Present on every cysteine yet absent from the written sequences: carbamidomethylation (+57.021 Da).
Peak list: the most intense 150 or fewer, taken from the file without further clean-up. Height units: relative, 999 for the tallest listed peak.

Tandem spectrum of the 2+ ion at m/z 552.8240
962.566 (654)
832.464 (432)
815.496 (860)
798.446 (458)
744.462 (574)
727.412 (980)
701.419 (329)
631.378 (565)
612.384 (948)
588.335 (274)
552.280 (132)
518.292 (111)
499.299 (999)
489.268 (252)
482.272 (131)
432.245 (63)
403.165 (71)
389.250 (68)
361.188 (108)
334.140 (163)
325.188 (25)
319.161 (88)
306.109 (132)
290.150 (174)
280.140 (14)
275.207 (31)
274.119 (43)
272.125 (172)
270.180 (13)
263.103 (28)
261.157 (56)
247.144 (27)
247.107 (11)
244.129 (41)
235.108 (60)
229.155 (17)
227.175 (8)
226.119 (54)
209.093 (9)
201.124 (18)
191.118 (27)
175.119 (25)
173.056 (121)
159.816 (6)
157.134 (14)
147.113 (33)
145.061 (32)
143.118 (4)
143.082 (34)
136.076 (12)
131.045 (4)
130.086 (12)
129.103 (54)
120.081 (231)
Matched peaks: 120.08 is F immonium, 129.10 is y1-H2O, 130.09 is y1-NH3, 143.08 is b1, 147.11 is y1, 275.21 is y2, 290.15 is b2, 361.19 is b3, 389.25 is y3, 518.29 is y4, 631.38 is y5, 744.46 is y6, 815.50 is y7, 962.57 is y8
Match: [+43.0058]-VFAILENKK
Assignment confidence: moderate, 80%
Neutral mass: 1103.633 Da

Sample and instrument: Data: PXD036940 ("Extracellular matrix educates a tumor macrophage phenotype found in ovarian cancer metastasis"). Organism of origin: Homo sapiens. For digestion, trypsin was used. The instrument used was Q Exactive.